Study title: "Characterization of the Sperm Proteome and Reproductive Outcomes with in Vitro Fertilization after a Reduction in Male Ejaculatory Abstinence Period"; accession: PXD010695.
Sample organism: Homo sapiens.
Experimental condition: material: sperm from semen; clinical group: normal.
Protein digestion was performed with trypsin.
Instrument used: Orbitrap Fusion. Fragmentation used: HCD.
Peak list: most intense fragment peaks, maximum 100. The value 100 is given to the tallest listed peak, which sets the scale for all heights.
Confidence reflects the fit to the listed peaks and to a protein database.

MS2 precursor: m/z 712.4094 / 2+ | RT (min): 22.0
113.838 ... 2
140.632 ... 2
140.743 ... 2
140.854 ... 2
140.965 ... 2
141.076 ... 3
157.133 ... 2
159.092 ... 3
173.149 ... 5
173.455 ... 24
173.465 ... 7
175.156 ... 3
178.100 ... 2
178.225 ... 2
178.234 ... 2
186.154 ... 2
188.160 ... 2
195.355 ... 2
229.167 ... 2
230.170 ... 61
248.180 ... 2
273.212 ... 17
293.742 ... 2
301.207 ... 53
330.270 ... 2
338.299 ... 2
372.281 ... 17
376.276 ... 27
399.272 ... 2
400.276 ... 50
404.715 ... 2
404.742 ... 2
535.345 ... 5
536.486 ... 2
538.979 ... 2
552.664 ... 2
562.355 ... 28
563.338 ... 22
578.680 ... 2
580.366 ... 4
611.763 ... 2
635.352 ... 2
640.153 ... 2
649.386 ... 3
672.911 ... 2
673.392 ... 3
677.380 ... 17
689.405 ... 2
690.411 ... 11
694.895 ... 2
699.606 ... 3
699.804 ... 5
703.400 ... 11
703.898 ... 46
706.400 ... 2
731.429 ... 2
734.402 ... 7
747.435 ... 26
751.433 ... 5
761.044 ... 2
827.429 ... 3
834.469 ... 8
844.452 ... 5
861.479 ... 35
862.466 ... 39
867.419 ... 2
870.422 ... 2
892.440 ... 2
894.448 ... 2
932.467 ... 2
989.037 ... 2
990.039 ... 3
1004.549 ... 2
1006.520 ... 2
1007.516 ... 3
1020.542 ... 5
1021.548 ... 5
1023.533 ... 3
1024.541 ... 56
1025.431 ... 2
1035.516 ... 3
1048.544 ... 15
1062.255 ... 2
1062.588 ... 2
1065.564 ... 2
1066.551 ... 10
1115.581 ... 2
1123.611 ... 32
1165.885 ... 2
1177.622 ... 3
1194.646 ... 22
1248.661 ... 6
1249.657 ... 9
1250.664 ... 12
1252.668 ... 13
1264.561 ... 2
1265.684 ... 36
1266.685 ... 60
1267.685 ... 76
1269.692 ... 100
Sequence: (+229.16)-AVYNGQWK(+229.16)
How sure: 99%
Calculated mass: 1422.8025 Da
Precursor error: +1.2 ppm
Bond coverage: 7 of 7
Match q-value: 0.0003
Protein: Epididymal sperm-binding protein 1 (ELSPBP1, Q96BH3)
Neutral mass: 1422.804 Da
Stretches of unproven order: none
Peak labels:
  159.09 imm(W)
  230.17 cleaved tag
  273.21 a1
  301.21 b1
  372.28 a2
  376.28 y1
  400.28 b2
  535.35 a3
  562.36 y2
  563.34 b3
  649.39 a4
  673.39 y3-NH3
  677.38 b4
  690.41 y3
  703.40 prec-H2O++
  703.90 prec-NH3++
  734.40 b5
  747.44 y4
  834.47 a6
  844.45 b6-H2O
  861.48 y5
  862.47 b6
  1007.52 y6-NH3
  1020.54 a7
  1021.55 a7 isotope
  1024.54 y6
  1048.54 b7
  1123.61 y7